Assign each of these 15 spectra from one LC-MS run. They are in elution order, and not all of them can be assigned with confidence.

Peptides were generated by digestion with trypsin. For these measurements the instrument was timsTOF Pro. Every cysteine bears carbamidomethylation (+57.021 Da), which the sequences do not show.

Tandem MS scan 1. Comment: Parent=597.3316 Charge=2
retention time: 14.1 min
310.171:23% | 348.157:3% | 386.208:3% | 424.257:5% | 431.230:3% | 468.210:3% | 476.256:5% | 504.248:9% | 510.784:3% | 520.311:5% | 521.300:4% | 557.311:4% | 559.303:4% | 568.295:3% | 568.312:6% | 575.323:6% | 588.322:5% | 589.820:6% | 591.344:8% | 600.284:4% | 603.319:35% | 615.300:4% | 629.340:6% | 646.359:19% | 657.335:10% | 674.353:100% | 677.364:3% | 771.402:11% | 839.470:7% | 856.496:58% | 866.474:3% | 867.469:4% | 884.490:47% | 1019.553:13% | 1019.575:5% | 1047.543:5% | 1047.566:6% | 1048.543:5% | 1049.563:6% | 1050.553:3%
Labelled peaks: 310.17 -> y2 +YK | 520.31 -> y4 +PL | 591.34 -> y5 +A | 504.25 -> b4 | 603.32 -> b5 +V | 674.35 -> b6 +A | 771.40 -> b7 +P | 386.21 -> b7^2 | 884.49 -> b8 +L | 1047.57 -> b9 +Y | 1019.55 -> y9-H2O | 657.34 -> b6-NH3 | 866.47 -> b8-H2O | 867.47 -> b8-NH3 | 476.26 -> a4 | 575.32 -> a5 | 646.36 -> a6 | 856.50 -> a8 | 588.32 -> prec-H2O^2
Potential peptides:
* RPSYVAPLYK [99%]

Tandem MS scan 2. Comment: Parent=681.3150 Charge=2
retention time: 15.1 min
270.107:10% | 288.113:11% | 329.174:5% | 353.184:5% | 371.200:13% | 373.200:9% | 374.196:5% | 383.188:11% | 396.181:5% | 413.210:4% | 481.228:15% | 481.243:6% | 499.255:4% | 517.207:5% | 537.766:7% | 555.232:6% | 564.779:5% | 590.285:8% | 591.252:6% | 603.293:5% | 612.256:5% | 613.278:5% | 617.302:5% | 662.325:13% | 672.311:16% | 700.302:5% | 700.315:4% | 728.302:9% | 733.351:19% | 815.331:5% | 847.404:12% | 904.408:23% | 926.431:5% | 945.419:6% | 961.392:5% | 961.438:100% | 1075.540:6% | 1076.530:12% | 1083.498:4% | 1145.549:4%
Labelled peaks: 662.33 -> y5 | 961.44 -> y8 +GQN | 481.23 -> y8^2 | 700.32 -> b7 | 672.31 -> prec-H2O^2
Potential peptides:
* MATPGQNMELNR [60%]

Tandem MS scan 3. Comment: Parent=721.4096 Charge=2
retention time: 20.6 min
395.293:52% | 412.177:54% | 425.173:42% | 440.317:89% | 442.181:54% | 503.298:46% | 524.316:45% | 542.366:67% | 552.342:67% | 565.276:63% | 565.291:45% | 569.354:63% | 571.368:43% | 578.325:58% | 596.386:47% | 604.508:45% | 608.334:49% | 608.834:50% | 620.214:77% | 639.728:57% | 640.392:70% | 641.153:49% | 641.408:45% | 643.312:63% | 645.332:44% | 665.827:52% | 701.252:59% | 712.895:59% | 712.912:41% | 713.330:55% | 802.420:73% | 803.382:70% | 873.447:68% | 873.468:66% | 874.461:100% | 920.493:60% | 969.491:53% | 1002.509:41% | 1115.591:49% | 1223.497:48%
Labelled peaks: 802.42 -> y7 | 873.47 -> y8 +A | 1002.51 -> y9 +E | 1115.59 -> y10 +L | 440.32 -> b4 | 569.35 -> b5 +E | 640.39 -> b6 +A | 552.34 -> b5-NH3 | 712.90 -> prec-NH3^2 | 412.18 -> int. EAPN
Potential peptides:
* KVVLEAPNETTLK [90%]

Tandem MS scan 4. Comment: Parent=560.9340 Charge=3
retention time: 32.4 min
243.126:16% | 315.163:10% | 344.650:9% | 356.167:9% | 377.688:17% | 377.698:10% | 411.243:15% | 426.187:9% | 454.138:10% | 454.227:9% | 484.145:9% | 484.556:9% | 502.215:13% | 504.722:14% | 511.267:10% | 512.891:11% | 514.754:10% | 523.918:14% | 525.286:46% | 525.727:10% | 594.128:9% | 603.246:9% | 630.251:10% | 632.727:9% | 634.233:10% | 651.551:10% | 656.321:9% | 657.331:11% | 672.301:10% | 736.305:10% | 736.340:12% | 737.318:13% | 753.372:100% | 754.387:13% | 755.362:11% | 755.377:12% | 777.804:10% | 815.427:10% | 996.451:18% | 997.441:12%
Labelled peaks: 411.24 -> y3 +VHR | 525.29 -> y4 +N | 656.32 -> y5 +M | 753.37 -> y6 +P | 996.45 -> y8 +EN | 736.34 -> y6-NH3 | 454.23 -> int. LENP
Potential peptides:
* ALEEELENPMNVHR [90%]

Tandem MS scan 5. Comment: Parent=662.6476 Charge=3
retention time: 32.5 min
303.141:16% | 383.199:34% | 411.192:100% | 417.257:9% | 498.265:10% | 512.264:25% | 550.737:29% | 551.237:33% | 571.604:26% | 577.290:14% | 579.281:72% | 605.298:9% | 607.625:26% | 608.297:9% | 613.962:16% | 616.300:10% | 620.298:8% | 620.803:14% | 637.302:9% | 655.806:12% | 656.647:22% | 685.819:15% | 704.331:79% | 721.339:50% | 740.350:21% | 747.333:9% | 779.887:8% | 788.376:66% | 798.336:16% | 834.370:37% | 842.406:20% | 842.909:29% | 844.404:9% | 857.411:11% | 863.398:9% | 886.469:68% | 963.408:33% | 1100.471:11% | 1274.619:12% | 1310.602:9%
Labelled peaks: 303.14 -> y2 +HF | 616.30 -> y5 +ALE | 747.33 -> y6 +M | 834.37 -> y7 +S | 963.41 -> y8 +E | 1100.47 -> y9 +H | 550.74 -> y9^2 | 1310.60 -> y11 +PL | 655.81 -> y11^2 | 704.33 -> y12^2 +P | 788.38 -> y14^2 +PA | 571.60 -> y15^3 +H | 411.19 -> b4 | 579.28 -> b6 +PA | 886.47 -> b9 +PPL | 512.26 -> b10^2 +H | 620.30 -> b12^2 +ES | 685.82 -> b13^2 +M | 721.34 -> b14^2 +A | 842.41 -> b16^2 +LE | 383.20 -> a4 | 656.65 -> prec-H2O^3 | 551.24 -> y9^2 M+1 | 842.91 -> b16^2 M+1
Potential peptides:
* SSVHPAPPLHESMALEHF [99%]

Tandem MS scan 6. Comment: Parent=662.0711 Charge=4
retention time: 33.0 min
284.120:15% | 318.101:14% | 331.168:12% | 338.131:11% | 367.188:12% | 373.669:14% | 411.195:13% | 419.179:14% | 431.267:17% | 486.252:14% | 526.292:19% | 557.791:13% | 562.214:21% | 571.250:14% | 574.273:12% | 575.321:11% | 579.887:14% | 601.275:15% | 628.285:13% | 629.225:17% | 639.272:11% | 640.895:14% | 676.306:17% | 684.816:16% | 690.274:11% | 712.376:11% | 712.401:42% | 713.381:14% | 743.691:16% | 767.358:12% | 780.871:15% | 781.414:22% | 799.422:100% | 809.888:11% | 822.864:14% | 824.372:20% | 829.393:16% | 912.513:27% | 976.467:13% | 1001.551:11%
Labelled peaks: 526.29 -> y4 | 712.40 -> y6 +SV | 799.42 -> y7 +S | 912.51 -> y8 +L | 557.79 -> y10^2 +DS | 780.87 -> y14^2 | 486.25 -> b4 | 601.28 -> b5 +D | 781.41 -> y7-H2O | 676.31 -> b12-NH3^2 | 284.12 -> int. PEG | 411.20 -> int. SSVH
Potential peptides:
* KLEDDLNEKPEGYDSLSSVHLEK [90%]

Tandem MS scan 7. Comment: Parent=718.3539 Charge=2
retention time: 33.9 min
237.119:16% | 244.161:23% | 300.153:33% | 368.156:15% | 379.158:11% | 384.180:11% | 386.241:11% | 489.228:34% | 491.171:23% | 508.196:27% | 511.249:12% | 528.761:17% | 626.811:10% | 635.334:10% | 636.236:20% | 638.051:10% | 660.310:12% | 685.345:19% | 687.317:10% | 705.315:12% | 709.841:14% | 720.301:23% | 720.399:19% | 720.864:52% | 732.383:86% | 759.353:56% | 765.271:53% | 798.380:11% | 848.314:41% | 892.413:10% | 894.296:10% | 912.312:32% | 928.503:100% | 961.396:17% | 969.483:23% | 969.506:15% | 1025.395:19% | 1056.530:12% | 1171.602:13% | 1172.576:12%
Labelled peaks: 244.16 -> y2 +PK | 635.33 -> y5 +YID | 732.38 -> y6 +P | 928.50 -> y8 +PV | 1171.60 -> y10 +NE | 379.16 -> b3 +TYN | 508.20 -> b4 +E | 491.17 -> b4-NH3 | 237.12 -> a2 | 709.84 -> prec-NH3^2 | 489.23 -> int. PYID | 685.35 -> int. PVPYID
Potential peptides:
* TYNEPVPYIDPK [99%]

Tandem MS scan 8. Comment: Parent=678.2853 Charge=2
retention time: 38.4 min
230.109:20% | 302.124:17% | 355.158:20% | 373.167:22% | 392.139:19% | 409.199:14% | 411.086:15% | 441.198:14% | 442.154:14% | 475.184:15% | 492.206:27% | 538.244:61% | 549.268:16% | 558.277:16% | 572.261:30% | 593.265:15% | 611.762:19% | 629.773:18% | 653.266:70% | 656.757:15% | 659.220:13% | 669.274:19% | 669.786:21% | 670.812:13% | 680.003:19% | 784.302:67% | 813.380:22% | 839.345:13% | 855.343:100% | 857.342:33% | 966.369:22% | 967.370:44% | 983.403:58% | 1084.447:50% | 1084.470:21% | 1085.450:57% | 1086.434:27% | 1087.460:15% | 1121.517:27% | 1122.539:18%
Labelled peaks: 409.20 -> y3 +FDK | 538.24 -> y4 +E | 653.27 -> y5 +D | 784.30 -> y6 +M | 855.34 -> y7 +A | 983.40 -> y8 +Q | 492.21 -> y8^2 | 1084.45 -> y9 +T | 373.17 -> b4 | 572.26 -> b6 +QA | 966.37 -> y8-NH3 | 611.76 -> y11-H2O^2 | 355.16 -> b4-H2O | 669.27 -> prec-H2O^2 | 230.11 -> int. TQ | 392.14 -> int. DEF | 1085.45 -> y9 M+1
Potential peptides:
* DGVTQAMDEFDK [99%]

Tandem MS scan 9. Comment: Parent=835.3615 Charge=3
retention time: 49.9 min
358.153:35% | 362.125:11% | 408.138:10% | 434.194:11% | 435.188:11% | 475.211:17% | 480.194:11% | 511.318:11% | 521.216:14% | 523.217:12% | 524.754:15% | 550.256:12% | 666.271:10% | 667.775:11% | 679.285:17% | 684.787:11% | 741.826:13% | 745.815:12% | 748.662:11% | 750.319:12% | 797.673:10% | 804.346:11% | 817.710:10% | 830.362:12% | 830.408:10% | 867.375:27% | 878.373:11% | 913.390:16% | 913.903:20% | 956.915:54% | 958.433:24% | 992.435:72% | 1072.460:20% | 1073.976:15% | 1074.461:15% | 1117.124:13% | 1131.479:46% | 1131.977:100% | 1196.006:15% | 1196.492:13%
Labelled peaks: 867.38 -> y7 | 434.19 -> y7^2 | 804.35 -> y14^2 | 913.39 -> y16^2 +AF | 956.92 -> y17^2 +S | 992.44 -> y18^2 +A | 1073.98 -> y19^2 +Y | 1131.48 -> y20^2 +D | 1196.01 -> y21^2 +E | 797.67 -> y21^3 | 358.15 -> b3 +LED | 521.22 -> b4 +Y | 679.29 -> b6 +AS | 750.32 -> b7 +A | 667.78 -> b12^2 | 745.82 -> b14^2 +VG | 408.14 -> int. EDY | 1131.98 -> y20^2 M+1
Potential peptides:
* LEDYASAFQGHDVGFCCLGTTR [90%]

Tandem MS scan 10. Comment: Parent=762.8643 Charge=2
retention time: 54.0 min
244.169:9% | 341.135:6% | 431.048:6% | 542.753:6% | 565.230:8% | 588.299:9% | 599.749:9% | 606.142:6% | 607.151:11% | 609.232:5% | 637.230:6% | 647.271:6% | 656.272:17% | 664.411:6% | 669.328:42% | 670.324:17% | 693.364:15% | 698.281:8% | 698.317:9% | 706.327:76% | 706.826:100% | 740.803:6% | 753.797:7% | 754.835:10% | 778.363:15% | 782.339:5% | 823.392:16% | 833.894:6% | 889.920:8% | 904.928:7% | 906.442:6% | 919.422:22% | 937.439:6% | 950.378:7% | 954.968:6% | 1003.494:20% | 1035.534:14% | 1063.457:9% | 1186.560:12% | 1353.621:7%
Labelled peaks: 823.39 -> y7 | 937.44 -> y8 +N | 542.75 -> y9^2 +F | 706.33 -> y12^2 +PET | 588.30 -> b5 | 1063.46 -> b9 | 919.42 -> y8-H2O | 706.83 -> y12^2 M+1
Potential peptides:
* IPETFNMTEIMAK [90%]

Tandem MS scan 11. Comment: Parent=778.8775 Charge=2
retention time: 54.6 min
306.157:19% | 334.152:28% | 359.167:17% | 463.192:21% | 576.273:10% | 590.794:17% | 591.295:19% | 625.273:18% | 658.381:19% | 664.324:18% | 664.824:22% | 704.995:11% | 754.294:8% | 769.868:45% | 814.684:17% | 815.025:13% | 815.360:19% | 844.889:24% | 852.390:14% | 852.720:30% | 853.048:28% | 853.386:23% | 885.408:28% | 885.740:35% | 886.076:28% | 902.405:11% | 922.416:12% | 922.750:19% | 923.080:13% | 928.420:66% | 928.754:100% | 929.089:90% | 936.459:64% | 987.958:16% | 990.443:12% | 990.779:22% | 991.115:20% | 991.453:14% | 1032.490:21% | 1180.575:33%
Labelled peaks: 625.27 -> y5 | 936.46 -> y8 +PTI | 1180.58 -> y10 +PF | 590.79 -> y10^2 | 664.32 -> y11^2 +F | 359.17 -> b3-H2O | 769.87 -> prec-H2O^2 | 591.30 -> y10^2 M+1 | 664.82 -> y11^2 M+1
Potential peptides:
* QTFPFPTIYEGEK [90%]

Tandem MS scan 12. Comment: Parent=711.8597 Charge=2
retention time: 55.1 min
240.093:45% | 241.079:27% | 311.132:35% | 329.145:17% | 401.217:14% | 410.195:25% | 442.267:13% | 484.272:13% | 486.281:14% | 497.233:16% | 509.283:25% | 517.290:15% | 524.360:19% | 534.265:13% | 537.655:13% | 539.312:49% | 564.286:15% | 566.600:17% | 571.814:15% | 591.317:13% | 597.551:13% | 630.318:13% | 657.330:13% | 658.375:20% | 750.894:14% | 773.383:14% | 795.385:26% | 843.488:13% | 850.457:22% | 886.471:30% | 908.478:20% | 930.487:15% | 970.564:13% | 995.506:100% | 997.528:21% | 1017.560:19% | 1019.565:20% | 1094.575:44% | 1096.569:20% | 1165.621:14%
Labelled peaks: 795.39 -> y6 | 908.48 -> y7 +L | 995.51 -> y8 +S | 1094.58 -> y9 +V | 1165.62 -> y10 +A | 329.15 -> b3 +EQA | 240.09 -> b2-H2O | 241.08 -> b2-NH3 | 311.13 -> b3-H2O | 410.20 -> b4-H2O | 497.23 -> b5-H2O | 534.27 -> int. YWLA
Potential peptides:
* EQAVSLDYWLAK [90%]

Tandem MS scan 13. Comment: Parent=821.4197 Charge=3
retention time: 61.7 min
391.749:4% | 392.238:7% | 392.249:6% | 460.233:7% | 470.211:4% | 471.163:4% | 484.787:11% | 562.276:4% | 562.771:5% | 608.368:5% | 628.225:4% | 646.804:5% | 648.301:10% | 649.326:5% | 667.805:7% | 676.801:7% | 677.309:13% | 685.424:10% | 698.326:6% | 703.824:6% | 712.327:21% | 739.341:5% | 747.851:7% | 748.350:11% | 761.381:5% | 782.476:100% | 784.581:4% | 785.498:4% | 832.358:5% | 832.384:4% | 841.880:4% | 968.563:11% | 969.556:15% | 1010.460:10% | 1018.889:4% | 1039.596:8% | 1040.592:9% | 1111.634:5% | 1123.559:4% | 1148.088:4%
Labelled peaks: 685.42 -> y6 | 782.48 -> y7 +P | 391.75 -> y7^2 | 968.56 -> y8 +W | 484.79 -> y8^2 | 1039.60 -> y9 +A | 470.21 -> b8^2 | 1010.46 -> b9 +A | 1123.56 -> b10 +L | 562.28 -> b10^2 | 648.30 -> b12^2 +GD | 676.80 -> b13^2 +G | 712.33 -> b14^2 +A | 747.85 -> b15^2 +A | 761.38 -> b7-H2O | 667.81 -> b13-H2O^2 | 703.82 -> b14-NH3^2 | 739.34 -> b15-NH3^2 | 832.38 -> b16-NH3^2 | 608.37 -> int. PVQGLI | 748.35 -> b15^2 M+1 | 1040.59 -> y9 M+1
Potential peptides:
* QIEGHTICALGDGAAWPVQGLIR [90%]

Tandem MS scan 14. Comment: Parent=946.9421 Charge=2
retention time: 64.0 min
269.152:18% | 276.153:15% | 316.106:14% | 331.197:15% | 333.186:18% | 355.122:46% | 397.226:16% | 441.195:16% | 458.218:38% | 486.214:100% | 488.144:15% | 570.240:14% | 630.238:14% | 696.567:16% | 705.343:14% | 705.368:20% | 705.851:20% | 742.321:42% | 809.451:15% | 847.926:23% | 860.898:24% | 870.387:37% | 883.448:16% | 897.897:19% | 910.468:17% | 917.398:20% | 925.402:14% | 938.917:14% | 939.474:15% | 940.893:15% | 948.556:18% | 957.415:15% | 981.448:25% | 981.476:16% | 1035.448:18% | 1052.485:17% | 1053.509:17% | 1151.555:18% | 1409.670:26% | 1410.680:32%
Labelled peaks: 276.15 -> y2 +EK | 981.45 -> y8 | 1052.49 -> y9 +A | 1151.56 -> y10 +V | 742.32 -> b6 | 1035.45 -> y9-NH3 | 860.90 -> y14-H2O^2
Potential peptides:
* GPQICWVAGWGYIEEK [90%]

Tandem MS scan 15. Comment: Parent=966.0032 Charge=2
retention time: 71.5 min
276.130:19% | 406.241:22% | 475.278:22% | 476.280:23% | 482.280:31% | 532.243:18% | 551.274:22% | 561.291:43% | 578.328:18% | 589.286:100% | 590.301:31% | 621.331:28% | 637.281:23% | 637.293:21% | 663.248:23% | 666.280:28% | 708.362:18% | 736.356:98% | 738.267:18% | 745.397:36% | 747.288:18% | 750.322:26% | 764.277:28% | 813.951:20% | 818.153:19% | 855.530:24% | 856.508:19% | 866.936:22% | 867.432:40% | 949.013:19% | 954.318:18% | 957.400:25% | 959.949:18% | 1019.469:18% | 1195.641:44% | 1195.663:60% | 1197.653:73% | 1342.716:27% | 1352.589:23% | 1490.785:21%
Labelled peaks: 475.28 -> y4 | 855.53 -> y8 | 1195.66 -> y11 +PNE | 1342.72 -> y12 +F | 745.40 -> y13^2 +F | 866.94 -> y16^2 +DGA | 589.29 -> b6 | 736.36 -> b7 +F | 561.29 -> a6 | 708.36 -> a7 | 276.13 -> int. GAF | 551.27 -> int. PNEPL | 867.43 -> y16^2 M+1
Potential peptides:
* VVDGAFFPNEPLGLLSQK [90%]